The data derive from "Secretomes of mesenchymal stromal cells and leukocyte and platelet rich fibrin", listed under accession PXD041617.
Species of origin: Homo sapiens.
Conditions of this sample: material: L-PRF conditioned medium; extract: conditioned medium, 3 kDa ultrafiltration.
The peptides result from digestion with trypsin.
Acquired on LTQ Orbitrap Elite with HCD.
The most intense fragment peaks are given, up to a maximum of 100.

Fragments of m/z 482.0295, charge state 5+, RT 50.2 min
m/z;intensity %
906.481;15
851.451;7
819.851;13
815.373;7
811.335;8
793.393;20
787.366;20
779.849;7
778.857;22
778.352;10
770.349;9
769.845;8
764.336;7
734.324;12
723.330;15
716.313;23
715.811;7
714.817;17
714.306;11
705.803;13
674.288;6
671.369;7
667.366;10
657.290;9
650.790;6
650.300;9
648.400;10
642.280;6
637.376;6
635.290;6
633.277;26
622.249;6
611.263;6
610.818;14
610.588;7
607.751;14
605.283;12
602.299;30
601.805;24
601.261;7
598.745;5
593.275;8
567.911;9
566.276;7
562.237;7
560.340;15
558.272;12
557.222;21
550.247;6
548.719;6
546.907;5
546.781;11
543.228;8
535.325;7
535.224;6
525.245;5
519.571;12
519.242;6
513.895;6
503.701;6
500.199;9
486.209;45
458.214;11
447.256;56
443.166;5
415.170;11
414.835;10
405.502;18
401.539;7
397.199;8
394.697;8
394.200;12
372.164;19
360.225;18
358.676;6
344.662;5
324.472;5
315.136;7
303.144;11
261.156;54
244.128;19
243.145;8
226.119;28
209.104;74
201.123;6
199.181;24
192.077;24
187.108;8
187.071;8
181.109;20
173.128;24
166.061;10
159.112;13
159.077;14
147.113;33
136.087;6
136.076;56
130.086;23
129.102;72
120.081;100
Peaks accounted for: no ion series assigned
Candidate: no confident match
Neutral mass: 2405.111 Da